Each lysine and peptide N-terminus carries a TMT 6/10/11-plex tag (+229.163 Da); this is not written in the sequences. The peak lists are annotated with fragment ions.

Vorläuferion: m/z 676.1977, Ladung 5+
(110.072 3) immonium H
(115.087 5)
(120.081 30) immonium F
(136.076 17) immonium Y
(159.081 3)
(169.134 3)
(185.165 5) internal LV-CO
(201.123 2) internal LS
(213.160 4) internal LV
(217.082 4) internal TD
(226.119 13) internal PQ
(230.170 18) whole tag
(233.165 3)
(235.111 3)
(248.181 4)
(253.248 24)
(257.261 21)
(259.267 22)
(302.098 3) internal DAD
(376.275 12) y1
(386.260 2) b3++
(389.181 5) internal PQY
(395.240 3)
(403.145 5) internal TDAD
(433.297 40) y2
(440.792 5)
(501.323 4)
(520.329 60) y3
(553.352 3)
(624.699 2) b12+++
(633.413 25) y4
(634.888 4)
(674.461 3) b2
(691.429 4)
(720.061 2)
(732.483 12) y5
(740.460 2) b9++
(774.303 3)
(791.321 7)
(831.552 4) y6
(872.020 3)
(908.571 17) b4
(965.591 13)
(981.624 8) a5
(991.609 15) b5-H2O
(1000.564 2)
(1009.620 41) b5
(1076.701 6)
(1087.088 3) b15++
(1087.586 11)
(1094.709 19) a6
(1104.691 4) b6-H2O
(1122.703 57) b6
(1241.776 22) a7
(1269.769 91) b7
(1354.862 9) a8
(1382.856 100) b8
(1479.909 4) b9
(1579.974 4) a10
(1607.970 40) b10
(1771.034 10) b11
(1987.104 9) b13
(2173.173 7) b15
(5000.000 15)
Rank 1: SKPHTLFLPQYTDADFILVVLSGK (prob. 50%); else SKPHTIFLPQYTDADFILVVLSGK (prob. 50%)
Leucine and isoleucine cannot be told apart here.
Precursor neutral mass: 3375.952 Da

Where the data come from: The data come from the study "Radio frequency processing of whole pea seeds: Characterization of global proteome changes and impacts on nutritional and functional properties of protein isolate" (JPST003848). Sample species: Lathyrus oleraceus subsp. oleraceus. The sample: material: seed protein isolate. Digestion: trypsin. Acquisition was done on Q Exactive.